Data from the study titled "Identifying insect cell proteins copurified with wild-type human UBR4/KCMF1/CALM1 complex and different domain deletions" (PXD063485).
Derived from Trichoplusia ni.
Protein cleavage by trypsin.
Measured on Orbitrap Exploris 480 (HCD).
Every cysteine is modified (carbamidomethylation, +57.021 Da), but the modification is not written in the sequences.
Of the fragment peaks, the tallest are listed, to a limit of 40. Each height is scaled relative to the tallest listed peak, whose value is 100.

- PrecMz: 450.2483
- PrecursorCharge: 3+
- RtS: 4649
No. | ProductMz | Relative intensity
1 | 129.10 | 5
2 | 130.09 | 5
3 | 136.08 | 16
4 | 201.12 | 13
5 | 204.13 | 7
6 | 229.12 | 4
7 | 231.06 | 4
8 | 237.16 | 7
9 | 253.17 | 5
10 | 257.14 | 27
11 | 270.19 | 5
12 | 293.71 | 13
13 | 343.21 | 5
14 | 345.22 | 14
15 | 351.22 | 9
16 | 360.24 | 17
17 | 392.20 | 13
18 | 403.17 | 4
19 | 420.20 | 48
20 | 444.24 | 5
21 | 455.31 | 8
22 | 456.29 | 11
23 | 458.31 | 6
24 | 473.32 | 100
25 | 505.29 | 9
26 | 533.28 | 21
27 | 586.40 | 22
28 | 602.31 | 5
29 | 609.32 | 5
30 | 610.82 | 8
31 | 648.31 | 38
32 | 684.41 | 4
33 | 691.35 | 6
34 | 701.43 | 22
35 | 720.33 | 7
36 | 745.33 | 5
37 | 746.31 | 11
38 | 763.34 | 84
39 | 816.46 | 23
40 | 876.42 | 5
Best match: [Carbamyl]-GRYLDDILRGK
Certainty: 90%
Other contenders: none found
Cleavages seen: 8 of 10
From protein: Beta-galactosidase (LOC113504558, A0A7E5WQU6)
Precursor neutral mass: 1347.723 Da
Order taken from the database: G1-R2, G10-K11
Fragment matches:
473.32 y4
763.34 b6
420.20 b3
648.31 b5
257.14 b2
816.46 y7
701.43 y6
586.40 y5
533.28 b4
360.24 y3
136.08 imm(Y)
201.12 int. LD-CO
293.71 y5++
392.20 a3
456.29 y4-NH3
746.31 b6-NH3
351.22 y6++
505.29 a4
455.31 y4-H2O
204.13 y2
237.16 y4++
129.10 y1-H2O
876.42 b7
130.09 y1-NH3
343.21 y3-NH3
745.33 b6-H2O
270.19 int. LR
444.24 precursor-H2O+++
231.06 int. DD
229.12 int. LD
684.41 y6-NH3
403.17 b3-NH3